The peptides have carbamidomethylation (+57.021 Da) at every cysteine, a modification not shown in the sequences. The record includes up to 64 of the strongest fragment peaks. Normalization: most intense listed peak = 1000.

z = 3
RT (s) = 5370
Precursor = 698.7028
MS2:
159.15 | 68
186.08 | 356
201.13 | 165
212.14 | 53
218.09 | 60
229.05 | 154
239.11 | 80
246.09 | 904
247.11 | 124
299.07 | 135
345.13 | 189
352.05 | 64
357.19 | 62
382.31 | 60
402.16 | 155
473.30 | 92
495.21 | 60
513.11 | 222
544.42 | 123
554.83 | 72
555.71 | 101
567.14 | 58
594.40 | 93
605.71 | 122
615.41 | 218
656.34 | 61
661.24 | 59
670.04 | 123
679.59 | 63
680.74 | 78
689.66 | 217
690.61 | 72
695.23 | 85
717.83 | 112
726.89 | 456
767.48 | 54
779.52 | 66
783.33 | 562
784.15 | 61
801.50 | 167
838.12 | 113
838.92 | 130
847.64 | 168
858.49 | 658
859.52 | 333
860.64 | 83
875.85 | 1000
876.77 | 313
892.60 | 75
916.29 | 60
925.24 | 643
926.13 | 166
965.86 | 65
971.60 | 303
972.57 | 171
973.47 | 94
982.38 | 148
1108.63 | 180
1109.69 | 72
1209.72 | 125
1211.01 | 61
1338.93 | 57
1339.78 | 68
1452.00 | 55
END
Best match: MNVGQILETHLGWAAAGLGR
How sure: 99%
Precursor error: +1.2 ppm | Bond coverage: 15 of 19 | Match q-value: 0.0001 | Source protein: DNA-directed RNA polymerase subunit beta (rpoB, A9W8N8) | Species: Methylorubrum extorquens | Observed mass: 2093.087 Da | Order taken from the database: A16-R20
Peaks accounted for: y5 at 473.30; y6 at 544.42; y7 at 615.41; y8 at 801.50; y9 at 858.49; y10 at 971.60; y11 at 1108.63; y11++ at 554.83; y12 at 1209.72; y12++ at 605.71; y13++ at 670.04; y14++ at 726.89; y15++ at 783.33; y18++ at 925.24; y19++ at 982.38; b2 at 246.09; b3 at 345.13; b4 at 402.16; b2-NH3 at 229.05; a2 at 218.09; b16-H2O++ or y16-H2O++ at 838.12; y17++ or b17++ at 875.85; imm(W) at 159.15; y9 isotope at 859.52; y10 isotope at 972.57; y11 isotope at 1109.69

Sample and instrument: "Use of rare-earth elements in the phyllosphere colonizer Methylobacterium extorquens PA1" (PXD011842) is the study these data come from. Origin (species): Methylorubrum extorquens PA1. The proteins underwent trypsin digestion. Spectra were recorded on Orbitrap Fusion using HCD fragmentation. Expect fragment mass errors of up to 0.5 m/z.